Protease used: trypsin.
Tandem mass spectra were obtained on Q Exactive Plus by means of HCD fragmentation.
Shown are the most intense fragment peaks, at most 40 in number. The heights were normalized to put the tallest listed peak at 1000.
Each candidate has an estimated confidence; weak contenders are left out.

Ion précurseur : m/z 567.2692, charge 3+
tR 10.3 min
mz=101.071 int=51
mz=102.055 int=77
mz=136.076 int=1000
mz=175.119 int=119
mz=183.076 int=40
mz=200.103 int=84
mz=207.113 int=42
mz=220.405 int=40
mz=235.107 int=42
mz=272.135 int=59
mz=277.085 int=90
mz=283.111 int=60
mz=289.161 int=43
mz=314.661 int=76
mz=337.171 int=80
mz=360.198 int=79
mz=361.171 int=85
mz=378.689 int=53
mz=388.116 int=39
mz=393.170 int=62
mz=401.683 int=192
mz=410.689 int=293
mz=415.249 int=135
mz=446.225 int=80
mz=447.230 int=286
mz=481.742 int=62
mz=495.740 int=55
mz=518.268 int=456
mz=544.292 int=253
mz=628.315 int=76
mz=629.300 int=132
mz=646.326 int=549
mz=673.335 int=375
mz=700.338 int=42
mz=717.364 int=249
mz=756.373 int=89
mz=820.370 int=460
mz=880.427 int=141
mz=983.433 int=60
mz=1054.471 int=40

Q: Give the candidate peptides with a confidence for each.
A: [TMT6plex]-GQEEM[Oxidation]YAQASANR
P(correct): 99%

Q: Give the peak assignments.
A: 101.071 Imm-Q; 102.055 Imm-E; 136.076 Imm-Y; 175.119 y1; 200.103 internal AQ; 207.113 internal YA-CO; 235.107 internal YA; 272.135 y2-NH3; 277.085 internal EM[Oxidation]; 289.161 y2; 314.661 y6-H2O++; 360.198 y3; 415.249 b2; 447.230 y4; 518.268 y5; 544.292 b3; 628.315 y6-H2O; 629.300 y6-NH3; 646.326 y6; 673.335 b4; 700.338 y7-NH3; 717.364 y7; 756.373 b5-CH4SO; 820.370 b5; 880.427 y8; 983.433 b6; 1054.471 b7

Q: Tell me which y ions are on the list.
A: y1, y2, y3, y4, y5, y6, y7 and y8.